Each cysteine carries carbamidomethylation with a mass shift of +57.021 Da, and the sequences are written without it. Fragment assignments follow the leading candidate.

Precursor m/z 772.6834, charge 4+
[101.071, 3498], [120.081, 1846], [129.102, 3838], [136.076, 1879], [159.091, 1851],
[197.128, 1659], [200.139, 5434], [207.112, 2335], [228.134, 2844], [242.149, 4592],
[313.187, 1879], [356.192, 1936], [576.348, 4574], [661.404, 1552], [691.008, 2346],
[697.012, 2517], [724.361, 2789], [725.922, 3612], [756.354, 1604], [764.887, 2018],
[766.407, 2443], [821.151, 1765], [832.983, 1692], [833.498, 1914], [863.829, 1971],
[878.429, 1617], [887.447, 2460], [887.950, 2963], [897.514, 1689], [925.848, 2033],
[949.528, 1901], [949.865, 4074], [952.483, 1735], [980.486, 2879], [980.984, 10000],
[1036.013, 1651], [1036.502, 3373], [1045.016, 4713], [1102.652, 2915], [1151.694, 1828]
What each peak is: y_10 at 1151.694, y_10 2+ at 576.348, y_12 2+ +VA at 661.404, y_13 2+ +E at 725.922, y_15 2+ +TI at 832.983, y_16 2+ +E at 897.514, y_20 2+ at 1102.652, y_24 3+ at 863.829, y_25 3+ +W at 925.848, y_26 3+ +A at 949.528, b_3 +AAV at 242.149, b_4 +A at 313.187, b_8 at 756.354, y_1-H2O at 129.102, y_3-NH3 2+ at 200.139, Imm-Q at 101.071, Imm-W at 159.091, y_26 3+ 13C at 949.865
Match: AAVAWEAGKPLSIETIEVAPPQKGEVRLK
ID confidence: 90%
PTMs: none
Formula: C140H231N37O41
Calculated monoisotopic mass: 3086.7128 Da
Precursor mass error: -2.7 ppm
Share of listed intensity explained: 46%
Measured neutral mass: 3086.704 Da

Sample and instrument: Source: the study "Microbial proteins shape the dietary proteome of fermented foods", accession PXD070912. Recorded for this sample: material: tempeh; extract: SDS lysate, S-Trap tryptic peptides. Digest: trypsin. The peptide ions were fragmented by HCD; the mass spectrometer was Orbitrap Exploris 480.